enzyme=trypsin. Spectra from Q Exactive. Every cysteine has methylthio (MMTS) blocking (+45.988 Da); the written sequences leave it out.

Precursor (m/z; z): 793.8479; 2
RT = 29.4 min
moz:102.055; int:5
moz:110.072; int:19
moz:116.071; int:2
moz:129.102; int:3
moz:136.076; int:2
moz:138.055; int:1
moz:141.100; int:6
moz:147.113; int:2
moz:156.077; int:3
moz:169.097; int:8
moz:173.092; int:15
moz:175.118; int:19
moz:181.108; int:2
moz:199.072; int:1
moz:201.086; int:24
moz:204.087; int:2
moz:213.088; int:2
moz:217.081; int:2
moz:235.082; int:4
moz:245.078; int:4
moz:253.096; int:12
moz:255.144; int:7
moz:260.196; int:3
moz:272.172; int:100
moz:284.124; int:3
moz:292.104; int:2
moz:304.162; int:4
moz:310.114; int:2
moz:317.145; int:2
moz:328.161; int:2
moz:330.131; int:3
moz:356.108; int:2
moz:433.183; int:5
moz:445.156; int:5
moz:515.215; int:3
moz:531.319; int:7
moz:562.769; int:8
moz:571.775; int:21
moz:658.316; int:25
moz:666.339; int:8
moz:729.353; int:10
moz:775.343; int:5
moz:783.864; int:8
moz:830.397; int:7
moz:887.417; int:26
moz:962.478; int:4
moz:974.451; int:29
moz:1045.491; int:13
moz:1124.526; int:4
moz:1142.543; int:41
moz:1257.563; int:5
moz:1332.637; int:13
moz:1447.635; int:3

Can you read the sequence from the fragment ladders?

Converting the precursor at m/z 793.8479 (2+) to neutral mass gives 1585.681 Da.

Starting from water plus a proton (19.018), the y series reads from the C-terminus:
y1 175.118: +156.100 = R
y2 304.162: +129.044 = E
y? 658.316: +354.154 = a stretch of undetermined residues
y? 729.353: +71.037 = A
y? 830.397: +101.044 = T
y? 887.417: +57.020 = G
y? 974.451: +87.034 = S
y? 1045.491: +71.040 = A
y? 1142.543: +97.052 = P
y? 1257.563: +115.020 = D
Last y -> MH+ (whole peptide): 329.13 = a stretch of undetermined residues

b series, read from the N-terminus, starting from a proton (1.007):
b2 201.086: +200.079 = maybe A + E; order not shown
b3 330.131: +129.045 = E
b4 445.156: +115.025 = D

That gives (200.079 Da)EDPASGTA(354.154 Da)ER; these steps do not settle the rest.

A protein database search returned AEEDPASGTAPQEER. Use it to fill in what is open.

200.079 = AE (calculated 200.080)
354.154 = PQE (calculated 354.154)
Total: 1585.686 Da calculated, 1585.681 Da from the precursor.

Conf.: confident
Assignments:
175.118: y1 +R
304.162: y2 +E
658.316: y5 +PQE
729.353: y6 +A
830.397: y7 +T
887.417: y8 +G
974.451: y9 +S
1045.491: y10 +A
1142.543: y11 +P
571.775: y11(2+)
1257.563: y12 +D
201.086: b2 +AE
330.131: b3 +E
445.156: b4 +D
1124.526: y11-H2O
562.769: y11-H2O(2+)
173.092: a2
141.100: internal PA-CO
169.097: internal PA
213.088: internal DP
217.081: internal ED-CO
245.078: internal ED
284.124: internal DPA
317.145: internal ASGT
102.055: imm(E)